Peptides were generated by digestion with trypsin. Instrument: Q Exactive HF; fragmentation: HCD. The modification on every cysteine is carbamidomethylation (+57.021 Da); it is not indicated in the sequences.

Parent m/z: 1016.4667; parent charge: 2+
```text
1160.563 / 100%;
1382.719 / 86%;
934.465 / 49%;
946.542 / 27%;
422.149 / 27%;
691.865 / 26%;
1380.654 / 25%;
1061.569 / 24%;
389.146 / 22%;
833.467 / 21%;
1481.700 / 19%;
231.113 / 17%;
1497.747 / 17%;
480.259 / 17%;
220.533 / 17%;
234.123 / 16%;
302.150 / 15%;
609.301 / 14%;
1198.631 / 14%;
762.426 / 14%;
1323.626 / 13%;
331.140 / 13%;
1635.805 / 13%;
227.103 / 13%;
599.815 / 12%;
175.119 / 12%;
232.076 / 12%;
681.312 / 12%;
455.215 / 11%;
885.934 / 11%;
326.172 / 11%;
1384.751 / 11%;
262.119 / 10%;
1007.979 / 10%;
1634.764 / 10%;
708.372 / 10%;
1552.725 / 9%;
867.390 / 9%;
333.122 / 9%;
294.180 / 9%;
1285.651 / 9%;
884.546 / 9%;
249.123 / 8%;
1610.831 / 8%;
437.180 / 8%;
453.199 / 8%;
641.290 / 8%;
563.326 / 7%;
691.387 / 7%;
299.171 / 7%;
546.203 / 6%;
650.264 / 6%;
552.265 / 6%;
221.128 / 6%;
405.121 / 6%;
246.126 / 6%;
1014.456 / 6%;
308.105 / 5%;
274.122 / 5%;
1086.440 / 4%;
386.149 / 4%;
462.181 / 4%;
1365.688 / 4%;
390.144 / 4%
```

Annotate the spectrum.
221.128 a(2); 231.113 b(2)-H2O; 249.123 b(2); 294.180 y(2); 302.150 b(3)-H2O; 326.172 internal-PEV; 333.122 internal-TAC; 390.144 internal-CATG; 453.199 internal-PEPE; 455.215 internal-EPEV; 462.181 b(4)-H2O; 480.259 y(3); 552.265 internal-PEPEV; 609.301 y(4); 641.290 internal-PEVEW; 681.312 internal-PEPEVE; 708.372 y(5); 934.465 y(7); 1160.563 y(9); 1323.626 y(10); 1380.654 y(11); 1481.700 y(12); 1552.725 y(13)

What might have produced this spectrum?
FTACATGYPEPEVEWFK
Probability correct: 0.99
Alternative assignments: n/a
Probable second peptide in the scan: NFCLDPSHDLAAQFQIR (2+, m/z 1016.48): 175.119 y(1); 262.119 b(2); 422.149 b(3); 563.326 y(4); 650.264 b(5); 691.387 y(5); 762.426 y(6); 833.467 y(7); 946.542 y(8); 1061.569 y(9); 1198.631 y(10); 1382.719 y(12); 1497.747 y(13); 1610.831 y(14)